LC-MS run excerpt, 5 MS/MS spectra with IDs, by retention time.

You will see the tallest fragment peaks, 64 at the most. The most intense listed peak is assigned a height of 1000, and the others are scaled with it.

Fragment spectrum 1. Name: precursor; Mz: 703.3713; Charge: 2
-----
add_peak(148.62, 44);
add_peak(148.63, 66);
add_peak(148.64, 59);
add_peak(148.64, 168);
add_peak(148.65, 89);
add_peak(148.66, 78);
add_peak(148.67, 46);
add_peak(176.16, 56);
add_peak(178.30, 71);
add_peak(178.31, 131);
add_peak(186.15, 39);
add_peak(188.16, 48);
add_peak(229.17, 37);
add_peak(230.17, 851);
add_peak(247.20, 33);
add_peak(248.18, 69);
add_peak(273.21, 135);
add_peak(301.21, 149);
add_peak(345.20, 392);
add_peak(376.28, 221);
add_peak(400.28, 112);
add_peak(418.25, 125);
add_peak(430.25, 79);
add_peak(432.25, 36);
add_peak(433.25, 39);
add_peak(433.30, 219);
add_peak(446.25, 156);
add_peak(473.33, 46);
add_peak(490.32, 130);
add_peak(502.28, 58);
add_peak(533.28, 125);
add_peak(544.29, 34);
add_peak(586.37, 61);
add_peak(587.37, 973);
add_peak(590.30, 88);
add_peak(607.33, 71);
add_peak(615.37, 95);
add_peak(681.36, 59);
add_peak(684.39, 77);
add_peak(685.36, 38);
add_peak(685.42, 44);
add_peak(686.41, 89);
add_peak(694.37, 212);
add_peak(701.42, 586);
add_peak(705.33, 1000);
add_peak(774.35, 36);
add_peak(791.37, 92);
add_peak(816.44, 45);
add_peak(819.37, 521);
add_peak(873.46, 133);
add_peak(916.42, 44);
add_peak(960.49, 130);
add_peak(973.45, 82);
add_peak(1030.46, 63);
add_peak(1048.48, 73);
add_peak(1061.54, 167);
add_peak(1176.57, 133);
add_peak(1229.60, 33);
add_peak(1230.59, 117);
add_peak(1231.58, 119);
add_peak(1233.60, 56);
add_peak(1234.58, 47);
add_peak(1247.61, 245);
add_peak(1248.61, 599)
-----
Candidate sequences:
1) [TMT6plex]-DTSGDNPGGK[TMT6plex] (prob. 99%)
Matched intensity: 64%
Bonds covered: 9 of 9
Explained peaks:
-----
add_peak(148.62, 44) <unassigned>;
add_peak(148.63, 66) <unassigned>;
add_peak(148.64, 59) <unassigned>;
add_peak(148.64, 168) <unassigned>;
add_peak(148.65, 89) <unassigned>;
add_peak(148.66, 78) <unassigned>;
add_peak(148.67, 46) <unassigned>;
add_peak(176.16, 56) <unassigned>;
add_peak(178.30, 71) <unassigned>;
add_peak(178.31, 131) <unassigned>;
add_peak(186.15, 39) <unassigned>;
add_peak(188.16, 48) <unassigned>;
add_peak(229.17, 37) <unassigned>;
add_peak(230.17, 851) <whole tag>;
add_peak(247.20, 33) <unassigned>;
add_peak(248.18, 69) <unassigned>;
add_peak(273.21, 135) <unassigned>;
add_peak(301.21, 149) <unassigned>;
add_peak(345.20, 392) <b1>;
add_peak(376.28, 221) <y1>;
add_peak(400.28, 112) <unassigned>;
add_peak(418.25, 125) <a2>;
add_peak(430.25, 79) <unassigned>;
add_peak(432.25, 36) <unassigned>;
add_peak(433.25, 39) <unassigned>;
add_peak(433.30, 219) <y2>;
add_peak(446.25, 156) <b2>;
add_peak(473.33, 46) <unassigned>;
add_peak(490.32, 130) <y3>;
add_peak(502.28, 58) <unassigned>;
add_peak(533.28, 125) <b3>;
add_peak(544.29, 34) <unassigned>;
add_peak(586.37, 61) <unassigned>;
add_peak(587.37, 973) <y4>;
add_peak(590.30, 88) <b4>;
add_peak(607.33, 71) <unassigned>;
add_peak(615.37, 95) <unassigned>;
add_peak(681.36, 59) <unassigned>;
add_peak(684.39, 77) <y5-NH3>;
add_peak(685.36, 38) <unassigned>;
add_peak(685.42, 44) <unassigned>;
add_peak(686.41, 89) <unassigned>;
add_peak(694.37, 212) <prec-H2O(2+)>;
add_peak(701.42, 586) <y5>;
add_peak(705.33, 1000) <b5>;
add_peak(774.35, 36) <unassigned>;
add_peak(791.37, 92) <a6>;
add_peak(816.44, 45) <y6>;
add_peak(819.37, 521) <b6>;
add_peak(873.46, 133) <y7>;
add_peak(916.42, 44) <b7>;
add_peak(960.49, 130) <y8>;
add_peak(973.45, 82) <b8>;
add_peak(1030.46, 63) <b9>;
add_peak(1048.48, 73) <unassigned>;
add_peak(1061.54, 167) <y9>;
add_peak(1176.57, 133) <unassigned>;
add_peak(1229.60, 33) <unassigned>;
add_peak(1230.59, 117) <unassigned>;
add_peak(1231.58, 119) <unassigned>;
add_peak(1233.60, 56) <unassigned>;
add_peak(1234.58, 47) <unassigned>;
add_peak(1247.61, 245) <unassigned>;
add_peak(1248.61, 599) <unassigned>
-----

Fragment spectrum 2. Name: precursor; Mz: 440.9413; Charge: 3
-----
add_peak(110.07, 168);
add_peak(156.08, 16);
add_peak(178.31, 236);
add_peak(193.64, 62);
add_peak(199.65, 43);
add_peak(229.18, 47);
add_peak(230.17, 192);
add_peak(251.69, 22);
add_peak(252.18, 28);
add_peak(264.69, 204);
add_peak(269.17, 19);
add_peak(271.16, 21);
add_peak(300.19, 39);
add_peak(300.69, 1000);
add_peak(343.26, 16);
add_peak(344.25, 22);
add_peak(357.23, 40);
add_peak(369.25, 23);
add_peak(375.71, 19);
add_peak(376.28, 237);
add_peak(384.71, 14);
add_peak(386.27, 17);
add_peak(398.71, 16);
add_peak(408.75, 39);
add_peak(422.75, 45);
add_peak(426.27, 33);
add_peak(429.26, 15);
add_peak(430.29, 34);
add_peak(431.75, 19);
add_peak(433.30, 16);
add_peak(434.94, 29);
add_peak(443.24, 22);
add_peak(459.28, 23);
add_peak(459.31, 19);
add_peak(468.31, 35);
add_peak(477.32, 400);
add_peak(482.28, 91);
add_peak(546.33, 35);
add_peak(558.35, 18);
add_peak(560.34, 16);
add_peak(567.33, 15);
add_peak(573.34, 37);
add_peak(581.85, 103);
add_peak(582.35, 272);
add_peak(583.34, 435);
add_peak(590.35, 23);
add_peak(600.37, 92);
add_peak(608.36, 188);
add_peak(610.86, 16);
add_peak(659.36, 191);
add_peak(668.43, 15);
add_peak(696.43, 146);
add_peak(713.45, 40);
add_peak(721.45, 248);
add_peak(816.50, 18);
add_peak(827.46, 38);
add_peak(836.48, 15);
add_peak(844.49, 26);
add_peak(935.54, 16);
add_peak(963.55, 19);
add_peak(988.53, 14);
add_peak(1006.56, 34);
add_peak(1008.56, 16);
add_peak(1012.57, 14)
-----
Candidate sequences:
1) [TMT6plex]-RVDLMTK[TMT6plex] (prob. 99%)
Matched intensity: 62%
Bonds covered: 6 of 6
Explained peaks:
-----
add_peak(110.07, 168) <unassigned>;
add_peak(156.08, 16) <unassigned>;
add_peak(178.31, 236) <unassigned>;
add_peak(193.64, 62) <b1(2+)>;
add_peak(199.65, 43) <unassigned>;
add_peak(229.18, 47) <unassigned>;
add_peak(230.17, 192) <whole tag>;
add_peak(251.69, 22) <unassigned>;
add_peak(252.18, 28) <unassigned>;
add_peak(264.69, 204) <unassigned>;
add_peak(269.17, 19) <unassigned>;
add_peak(271.16, 21) <unassigned>;
add_peak(300.19, 39) <unassigned>;
add_peak(300.69, 1000) <b3(2+)>;
add_peak(343.26, 16) <unassigned>;
add_peak(344.25, 22) <unassigned>;
add_peak(357.23, 40) <b4(2+)>;
add_peak(369.25, 23) <unassigned>;
add_peak(375.71, 19) <unassigned>;
add_peak(376.28, 237) <y1>;
add_peak(384.71, 14) <unassigned>;
add_peak(386.27, 17) <b1>;
add_peak(398.71, 16) <unassigned>;
add_peak(408.75, 39) <unassigned>;
add_peak(422.75, 45) <b5(2+)>;
add_peak(426.27, 33) <unassigned>;
add_peak(429.26, 15) <unassigned>;
add_peak(430.29, 34) <unassigned>;
add_peak(431.75, 19) <unassigned>;
add_peak(433.30, 16) <unassigned>;
add_peak(434.94, 29) <prec-H2O(3+)>;
add_peak(443.24, 22) <unassigned>;
add_peak(459.28, 23) <y6-H2O(2+)>;
add_peak(459.31, 19) <y2-H2O>;
add_peak(468.31, 35) <b2-NH3>;
add_peak(477.32, 400) <y2>;
add_peak(482.28, 91) <unassigned>;
add_peak(546.33, 35) <unassigned>;
add_peak(558.35, 18) <unassigned>;
add_peak(560.34, 16) <unassigned>;
add_peak(567.33, 15) <unassigned>;
add_peak(573.34, 37) <unassigned>;
add_peak(581.85, 103) <unassigned>;
add_peak(582.35, 272) <unassigned>;
add_peak(583.34, 435) <b3-NH3>;
add_peak(590.35, 23) <y3-H2O>;
add_peak(600.37, 92) <b3>;
add_peak(608.36, 188) <y3>;
add_peak(610.86, 16) <unassigned>;
add_peak(659.36, 191) <unassigned>;
add_peak(668.43, 15) <unassigned>;
add_peak(696.43, 146) <b4-NH3>;
add_peak(713.45, 40) <b4>;
add_peak(721.45, 248) <y4>;
add_peak(816.50, 18) <a5>;
add_peak(827.46, 38) <b5-NH3>;
add_peak(836.48, 15) <y5>;
add_peak(844.49, 26) <b5>;
add_peak(935.54, 16) <y6>;
add_peak(963.55, 19) <unassigned>;
add_peak(988.53, 14) <unassigned>;
add_peak(1006.56, 34) <unassigned>;
add_peak(1008.56, 16) <unassigned>;
add_peak(1012.57, 14) <unassigned>
-----

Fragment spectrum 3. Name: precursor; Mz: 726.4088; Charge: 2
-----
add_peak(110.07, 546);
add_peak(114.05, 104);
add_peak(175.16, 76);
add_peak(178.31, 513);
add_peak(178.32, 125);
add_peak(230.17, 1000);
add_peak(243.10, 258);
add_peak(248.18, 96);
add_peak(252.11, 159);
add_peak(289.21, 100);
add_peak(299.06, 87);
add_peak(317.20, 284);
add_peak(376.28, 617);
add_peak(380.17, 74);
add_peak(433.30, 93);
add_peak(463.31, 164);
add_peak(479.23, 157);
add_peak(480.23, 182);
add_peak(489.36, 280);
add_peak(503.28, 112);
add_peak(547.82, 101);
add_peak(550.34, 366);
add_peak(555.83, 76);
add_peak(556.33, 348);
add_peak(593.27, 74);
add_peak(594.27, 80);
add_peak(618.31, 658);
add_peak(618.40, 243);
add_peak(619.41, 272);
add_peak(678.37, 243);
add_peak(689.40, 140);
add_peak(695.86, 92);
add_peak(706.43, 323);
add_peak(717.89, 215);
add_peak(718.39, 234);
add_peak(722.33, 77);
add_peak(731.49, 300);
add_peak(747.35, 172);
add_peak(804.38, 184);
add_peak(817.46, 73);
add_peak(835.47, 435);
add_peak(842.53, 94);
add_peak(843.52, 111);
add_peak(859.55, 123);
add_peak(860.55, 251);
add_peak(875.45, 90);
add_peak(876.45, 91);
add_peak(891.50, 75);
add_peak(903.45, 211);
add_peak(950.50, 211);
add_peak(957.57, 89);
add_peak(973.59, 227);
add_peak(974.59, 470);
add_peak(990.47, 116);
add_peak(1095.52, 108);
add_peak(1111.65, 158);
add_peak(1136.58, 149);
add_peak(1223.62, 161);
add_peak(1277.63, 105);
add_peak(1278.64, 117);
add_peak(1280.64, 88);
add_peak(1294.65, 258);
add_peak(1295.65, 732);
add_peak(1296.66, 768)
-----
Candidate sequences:
1) [Acetyl]-AEVHNQLEIK[TMT6plex] (prob. 99%)
Matched intensity: 32%
Bonds covered: 9 of 9
From protein: Membrane-anchored ubiquitin-fold protein 1 (MUB1, Q9MAB9)
Residues: 2-11
Explained peaks:
-----
add_peak(110.07, 546) <immonium H>;
add_peak(114.05, 104) <b1>;
add_peak(175.16, 76) <unassigned>;
add_peak(178.31, 513) <unassigned>;
add_peak(178.32, 125) <unassigned>;
add_peak(230.17, 1000) <whole tag>;
add_peak(243.10, 258) <b2>;
add_peak(248.18, 96) <unassigned>;
add_peak(252.11, 159) <unassigned>;
add_peak(289.21, 100) <unassigned>;
add_peak(299.06, 87) <unassigned>;
add_peak(317.20, 284) <unassigned>;
add_peak(376.28, 617) <y1>;
add_peak(380.17, 74) <int HNQ>;
add_peak(433.30, 93) <unassigned>;
add_peak(463.31, 164) <unassigned>;
add_peak(479.23, 157) <b4>;
add_peak(480.23, 182) <unassigned>;
add_peak(489.36, 280) <y2>;
add_peak(503.28, 112) <unassigned>;
add_peak(547.82, 101) <unassigned>;
add_peak(550.34, 366) <unassigned>;
add_peak(555.83, 76) <y7(2+)>;
add_peak(556.33, 348) <unassigned>;
add_peak(593.27, 74) <b5>;
add_peak(594.27, 80) <unassigned>;
add_peak(618.31, 658) <unassigned>;
add_peak(618.40, 243) <y3>;
add_peak(619.41, 272) <unassigned>;
add_peak(678.37, 243) <unassigned>;
add_peak(689.40, 140) <unassigned>;
add_peak(695.86, 92) <unassigned>;
add_peak(706.43, 323) <unassigned>;
add_peak(717.89, 215) <prec-NH3(2+)>;
add_peak(718.39, 234) <prec-NH3(2+) isotope>;
add_peak(722.33, 77) <unassigned>;
add_peak(731.49, 300) <y4>;
add_peak(747.35, 172) <unassigned>;
add_peak(804.38, 184) <unassigned>;
add_peak(817.46, 73) <unassigned>;
add_peak(835.47, 435) <unassigned>;
add_peak(842.53, 94) <y5-NH3>;
add_peak(843.52, 111) <unassigned>;
add_peak(859.55, 123) <y5>;
add_peak(860.55, 251) <unassigned>;
add_peak(875.45, 90) <unassigned>;
add_peak(876.45, 91) <unassigned>;
add_peak(891.50, 75) <unassigned>;
add_peak(903.45, 211) <unassigned>;
add_peak(950.50, 211) <unassigned>;
add_peak(957.57, 89) <unassigned>;
add_peak(973.59, 227) <y6>;
add_peak(974.59, 470) <unassigned>;
add_peak(990.47, 116) <unassigned>;
add_peak(1095.52, 108) <unassigned>;
add_peak(1111.65, 158) <unassigned>;
add_peak(1136.58, 149) <unassigned>;
add_peak(1223.62, 161) <unassigned>;
add_peak(1277.63, 105) <unassigned>;
add_peak(1278.64, 117) <unassigned>;
add_peak(1280.64, 88) <unassigned>;
add_peak(1294.65, 258) <unassigned>;
add_peak(1295.65, 732) <unassigned>;
add_peak(1296.66, 768) <unassigned>
-----
Probably mixed in: [TMT6plex]-SWDEGVSSK[TMT6plex] (2+), giving y2 463.31, b2 503.28, y3 550.34, b3 618.31, y5 706.43, b4 747.35, b5 804.38, y6 835.47, b6 903.45, y7 950.50, b7 990.47, y8 1136.58

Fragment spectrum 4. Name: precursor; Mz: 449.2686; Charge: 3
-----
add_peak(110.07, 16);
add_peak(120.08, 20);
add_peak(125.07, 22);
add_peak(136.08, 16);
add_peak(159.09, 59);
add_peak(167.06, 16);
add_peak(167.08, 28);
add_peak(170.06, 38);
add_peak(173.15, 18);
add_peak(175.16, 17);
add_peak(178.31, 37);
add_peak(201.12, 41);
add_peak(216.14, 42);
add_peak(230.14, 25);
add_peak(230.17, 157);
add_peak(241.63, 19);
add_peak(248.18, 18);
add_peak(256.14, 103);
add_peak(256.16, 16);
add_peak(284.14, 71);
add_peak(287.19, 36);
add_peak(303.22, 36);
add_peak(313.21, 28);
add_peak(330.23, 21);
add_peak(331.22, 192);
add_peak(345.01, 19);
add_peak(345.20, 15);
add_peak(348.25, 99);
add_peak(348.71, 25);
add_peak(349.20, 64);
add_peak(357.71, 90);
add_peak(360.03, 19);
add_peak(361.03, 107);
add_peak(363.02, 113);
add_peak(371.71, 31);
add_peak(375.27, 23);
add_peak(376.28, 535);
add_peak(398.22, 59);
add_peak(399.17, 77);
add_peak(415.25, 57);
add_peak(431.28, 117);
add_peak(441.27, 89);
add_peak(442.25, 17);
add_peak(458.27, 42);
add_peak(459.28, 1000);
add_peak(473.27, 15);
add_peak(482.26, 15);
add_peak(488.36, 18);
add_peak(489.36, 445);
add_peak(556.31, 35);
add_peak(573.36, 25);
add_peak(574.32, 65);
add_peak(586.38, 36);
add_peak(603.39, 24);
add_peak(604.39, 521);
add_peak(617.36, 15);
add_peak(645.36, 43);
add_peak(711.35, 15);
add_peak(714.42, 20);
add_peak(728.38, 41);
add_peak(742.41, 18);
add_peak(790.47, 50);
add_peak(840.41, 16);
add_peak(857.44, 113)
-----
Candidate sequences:
1) [TMT6plex]-TQPWDIK[TMT6plex] (prob. 99%)
Matched intensity: 70%
Bonds covered: 6 of 6
Explained peaks:
-----
add_peak(110.07, 16) <unassigned>;
add_peak(120.08, 20) <unassigned>;
add_peak(125.07, 22) <unassigned>;
add_peak(136.08, 16) <unassigned>;
add_peak(159.09, 59) <immonium W>;
add_peak(167.06, 16) <unassigned>;
add_peak(167.08, 28) <unassigned>;
add_peak(170.06, 38) <unassigned>;
add_peak(173.15, 18) <unassigned>;
add_peak(175.16, 17) <unassigned>;
add_peak(178.31, 37) <unassigned>;
add_peak(201.12, 41) <unassigned>;
add_peak(216.14, 42) <unassigned>;
add_peak(230.14, 25) <unassigned>;
add_peak(230.17, 157) <whole tag>;
add_peak(241.63, 19) <unassigned>;
add_peak(248.18, 18) <unassigned>;
add_peak(256.14, 103) <int PW-CO>;
add_peak(256.16, 16) <unassigned>;
add_peak(284.14, 71) <int PW>;
add_peak(287.19, 36) <unassigned>;
add_peak(303.22, 36) <a1>;
add_peak(313.21, 28) <unassigned>;
add_peak(330.23, 21) <unassigned>;
add_peak(331.22, 192) <b1>;
add_peak(345.01, 19) <unassigned>;
add_peak(345.20, 15) <unassigned>;
add_peak(348.25, 99) <unassigned>;
add_peak(348.71, 25) <unassigned>;
add_peak(349.20, 64) <unassigned>;
add_peak(357.71, 90) <unassigned>;
add_peak(360.03, 19) <unassigned>;
add_peak(361.03, 107) <unassigned>;
add_peak(363.02, 113) <unassigned>;
add_peak(371.71, 31) <unassigned>;
add_peak(375.27, 23) <unassigned>;
add_peak(376.28, 535) <y1>;
add_peak(398.22, 59) <unassigned>;
add_peak(399.17, 77) <int PWD>;
add_peak(415.25, 57) <unassigned>;
add_peak(431.28, 117) <a2>;
add_peak(441.27, 89) <b2-H2O>;
add_peak(442.25, 17) <b2-NH3>;
add_peak(458.27, 42) <unassigned>;
add_peak(459.28, 1000) <b2>;
add_peak(473.27, 15) <unassigned>;
add_peak(482.26, 15) <unassigned>;
add_peak(488.36, 18) <unassigned>;
add_peak(489.36, 445) <y2>;
add_peak(556.31, 35) <unassigned>;
add_peak(573.36, 25) <unassigned>;
add_peak(574.32, 65) <unassigned>;
add_peak(586.38, 36) <y3-H2O>;
add_peak(603.39, 24) <unassigned>;
add_peak(604.39, 521) <y3>;
add_peak(617.36, 15) <unassigned>;
add_peak(645.36, 43) <unassigned>;
add_peak(711.35, 15) <unassigned>;
add_peak(714.42, 20) <a4>;
add_peak(728.38, 41) <unassigned>;
add_peak(742.41, 18) <b4>;
add_peak(790.47, 50) <y4>;
add_peak(840.41, 16) <b5-NH3>;
add_peak(857.44, 113) <b5>
-----

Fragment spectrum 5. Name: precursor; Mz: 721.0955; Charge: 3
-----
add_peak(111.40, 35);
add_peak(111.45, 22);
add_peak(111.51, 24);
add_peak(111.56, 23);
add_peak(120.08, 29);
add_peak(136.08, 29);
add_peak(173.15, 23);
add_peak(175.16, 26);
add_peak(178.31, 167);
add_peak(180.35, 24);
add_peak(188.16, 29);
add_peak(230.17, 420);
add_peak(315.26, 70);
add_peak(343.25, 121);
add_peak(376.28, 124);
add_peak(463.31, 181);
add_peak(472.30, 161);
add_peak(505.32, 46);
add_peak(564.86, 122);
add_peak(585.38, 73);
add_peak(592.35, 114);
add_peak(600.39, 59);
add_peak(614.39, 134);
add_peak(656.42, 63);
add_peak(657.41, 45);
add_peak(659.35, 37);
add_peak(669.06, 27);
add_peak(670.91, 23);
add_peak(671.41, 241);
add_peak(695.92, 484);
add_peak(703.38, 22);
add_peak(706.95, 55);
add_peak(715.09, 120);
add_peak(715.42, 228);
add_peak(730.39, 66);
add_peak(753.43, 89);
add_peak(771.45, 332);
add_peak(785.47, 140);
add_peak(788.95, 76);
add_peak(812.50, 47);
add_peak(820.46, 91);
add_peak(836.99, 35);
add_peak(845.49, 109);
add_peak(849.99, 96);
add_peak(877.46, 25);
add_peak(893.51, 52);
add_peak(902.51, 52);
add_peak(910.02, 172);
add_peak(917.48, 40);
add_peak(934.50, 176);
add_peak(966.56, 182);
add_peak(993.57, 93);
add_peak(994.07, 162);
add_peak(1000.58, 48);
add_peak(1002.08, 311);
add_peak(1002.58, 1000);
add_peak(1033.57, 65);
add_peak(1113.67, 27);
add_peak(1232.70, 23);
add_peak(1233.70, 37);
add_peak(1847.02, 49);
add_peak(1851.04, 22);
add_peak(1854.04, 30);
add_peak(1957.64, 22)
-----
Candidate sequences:
1) [TMT6plex]-LELADK[TMT6plex]VNVEESK[TMT6plex] (prob. 99%)
Matched intensity: 59%
Bonds covered: 11 of 12
Explained peaks:
-----
add_peak(111.40, 35) <unassigned>;
add_peak(111.45, 22) <unassigned>;
add_peak(111.51, 24) <unassigned>;
add_peak(111.56, 23) <unassigned>;
add_peak(120.08, 29) <unassigned>;
add_peak(136.08, 29) <unassigned>;
add_peak(173.15, 23) <unassigned>;
add_peak(175.16, 26) <unassigned>;
add_peak(178.31, 167) <unassigned>;
add_peak(180.35, 24) <unassigned>;
add_peak(188.16, 29) <unassigned>;
add_peak(230.17, 420) <whole tag>;
add_peak(315.26, 70) <a1>;
add_peak(343.25, 121) <b1>;
add_peak(376.28, 124) <y1>;
add_peak(463.31, 181) <y2>;
add_peak(472.30, 161) <b2>;
add_peak(505.32, 46) <unassigned>;
add_peak(564.86, 122) <b6(2+)>;
add_peak(585.38, 73) <b3>;
add_peak(592.35, 114) <y3>;
add_peak(600.39, 59) <unassigned>;
add_peak(614.39, 134) <b7(2+)>;
add_peak(656.42, 63) <b4>;
add_peak(657.41, 45) <int LADK[TMT6plex]>;
add_peak(659.35, 37) <unassigned>;
add_peak(669.06, 27) <unassigned>;
add_peak(670.91, 23) <unassigned>;
add_peak(671.41, 241) <b8(2+)>;
add_peak(695.92, 484) <y8(2+)>;
add_peak(703.38, 22) <y4-H2O>;
add_peak(706.95, 55) <unassigned>;
add_peak(715.09, 120) <prec-H2O(3+)>;
add_peak(715.42, 228) <prec-NH3(3+)>;
add_peak(730.39, 66) <unassigned>;
add_peak(753.43, 89) <y9(2+)>;
add_peak(771.45, 332) <b5>;
add_peak(785.47, 140) <b10(2+)>;
add_peak(788.95, 76) <y10(2+)>;
add_peak(812.50, 47) <unassigned>;
add_peak(820.46, 91) <y5>;
add_peak(836.99, 35) <unassigned>;
add_peak(845.49, 109) <y11(2+)>;
add_peak(849.99, 96) <b11(2+)>;
add_peak(877.46, 25) <unassigned>;
add_peak(893.51, 52) <b12(2+)>;
add_peak(902.51, 52) <unassigned>;
add_peak(910.02, 172) <y12(2+)>;
add_peak(917.48, 40) <y6-NH3>;
add_peak(934.50, 176) <y6>;
add_peak(966.56, 182) <unassigned>;
add_peak(993.57, 93) <unassigned>;
add_peak(994.07, 162) <unassigned>;
add_peak(1000.58, 48) <unassigned>;
add_peak(1002.08, 311) <unassigned>;
add_peak(1002.58, 1000) <unassigned>;
add_peak(1033.57, 65) <y7>;
add_peak(1113.67, 27) <unassigned>;
add_peak(1232.70, 23) <unassigned>;
add_peak(1233.70, 37) <unassigned>;
add_peak(1847.02, 49) <unassigned>;
add_peak(1851.04, 22) <unassigned>;
add_peak(1854.04, 30) <unassigned>;
add_peak(1957.64, 22) <unassigned>
-----

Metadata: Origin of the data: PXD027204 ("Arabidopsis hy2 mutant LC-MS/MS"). The sample was sourced from Arabidopsis thaliana. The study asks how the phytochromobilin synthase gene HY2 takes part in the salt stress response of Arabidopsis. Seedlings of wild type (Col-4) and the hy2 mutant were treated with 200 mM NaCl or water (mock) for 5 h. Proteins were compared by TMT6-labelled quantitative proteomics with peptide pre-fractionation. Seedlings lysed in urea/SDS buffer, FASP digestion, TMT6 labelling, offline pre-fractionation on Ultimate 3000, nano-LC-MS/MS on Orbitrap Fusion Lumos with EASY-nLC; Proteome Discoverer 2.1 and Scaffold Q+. Sample details: strain: Col-4; material: seedlings; genotype: wild type; medium: half-strength Murashige and Skoog, 1% sucrose, agar; fraction: 5. Protease: trypsin. Measured on Orbitrap Fusion Lumos (HCD).